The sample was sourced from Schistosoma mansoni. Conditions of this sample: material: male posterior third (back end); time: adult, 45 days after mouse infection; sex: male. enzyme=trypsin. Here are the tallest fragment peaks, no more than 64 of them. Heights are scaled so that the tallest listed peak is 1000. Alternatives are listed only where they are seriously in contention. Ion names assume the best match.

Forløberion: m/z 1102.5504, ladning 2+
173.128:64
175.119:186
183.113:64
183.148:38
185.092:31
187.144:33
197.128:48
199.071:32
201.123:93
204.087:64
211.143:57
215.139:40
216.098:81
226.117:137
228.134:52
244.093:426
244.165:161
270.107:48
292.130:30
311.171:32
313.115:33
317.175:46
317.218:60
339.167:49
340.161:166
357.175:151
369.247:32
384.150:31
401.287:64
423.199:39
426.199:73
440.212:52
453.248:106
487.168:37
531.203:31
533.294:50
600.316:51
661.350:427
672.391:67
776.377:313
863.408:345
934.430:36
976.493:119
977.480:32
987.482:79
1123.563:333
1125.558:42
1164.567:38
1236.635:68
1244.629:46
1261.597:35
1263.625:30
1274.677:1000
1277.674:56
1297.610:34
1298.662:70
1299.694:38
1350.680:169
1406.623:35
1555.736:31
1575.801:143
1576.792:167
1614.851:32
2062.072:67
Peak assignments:
m/z 317.218: y3
m/z 533.294: y5
m/z 661.350: y7
m/z 776.377: y8
m/z 863.408: y9
m/z 976.493: y10
m/z 1123.563: y11
m/z 1236.635: y12
m/z 1350.680: y13
m/z 1575.801: y15
m/z 244.093: b2
m/z 357.175: b3
m/z 339.167: b3-H2O
m/z 426.199: b4-H2O
m/z 216.098: a2
m/z 173.128: internal LS-CO
m/z 183.113: internal LS-H2O
m/z 201.123: internal LS
m/z 226.117: internal PQ
m/z 228.134: internal NI
m/z 340.161: internal NPQ
m/z 453.248: internal PQNI
m/z 600.316: internal PQNIF
m/z 1576.792: y15 13C
Proposed peptide: DQLSANPQNIFLSN[Deamidated]GASEAVK
Estimated confidence: confident, 99%
Other candidates: none
Mods: deamidation on N14
Elemental formula: C94H150N26O35
Calculated mass: 2203.0757 Da
Explained intensity: 56%
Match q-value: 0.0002
Measured neutral mass: 2203.086 Da
Residues whose order the peaks leave open: D1-Q2, S4-N6, P7-Q8, G15-A16, S17-E18, A19-K21